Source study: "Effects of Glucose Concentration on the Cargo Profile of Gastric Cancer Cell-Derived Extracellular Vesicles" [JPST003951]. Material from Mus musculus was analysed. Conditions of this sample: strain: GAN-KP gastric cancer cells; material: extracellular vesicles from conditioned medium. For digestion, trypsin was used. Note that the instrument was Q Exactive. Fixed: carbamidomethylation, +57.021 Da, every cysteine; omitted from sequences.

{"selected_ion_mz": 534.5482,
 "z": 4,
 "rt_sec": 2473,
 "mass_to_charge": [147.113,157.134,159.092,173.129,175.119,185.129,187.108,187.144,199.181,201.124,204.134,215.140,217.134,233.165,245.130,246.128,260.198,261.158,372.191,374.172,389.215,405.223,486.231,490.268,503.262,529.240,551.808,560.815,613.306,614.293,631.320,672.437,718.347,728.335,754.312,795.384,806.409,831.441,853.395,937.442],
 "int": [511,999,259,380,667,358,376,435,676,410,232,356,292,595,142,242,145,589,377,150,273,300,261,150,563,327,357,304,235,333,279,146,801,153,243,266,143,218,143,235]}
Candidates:
  ALPGHLKPFETLLSQNQGGK 0.90
Modified residues: none | Formula: C96H155N27O28 | Theoretical neutral mass: 2134.1535 Da | Precursor error: +4.8 ppm | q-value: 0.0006
Ions assigned: 157.13 [a2], 718.35 [y7], 261.16 [y3], 503.26 [y5], 147.11 [y1], 187.14 [int(TL-CO)], 201.12 [int(LS)], 173.13 [int(LS-CO)], 372.19 [y4-NH3], 187.11 [y2-NH3], 185.13 [b2], 215.14 [int(TL)], 614.29 [y6-NH3], 405.22 [int(LPGH)], 217.13 [int(PF-CO)], 631.32 [y6], 389.22 [y4], 486.23 [y5-NH3], 204.13 [y2], 831.44 [y8], 374.17 [int(PFE)], 245.13 [int(PF)]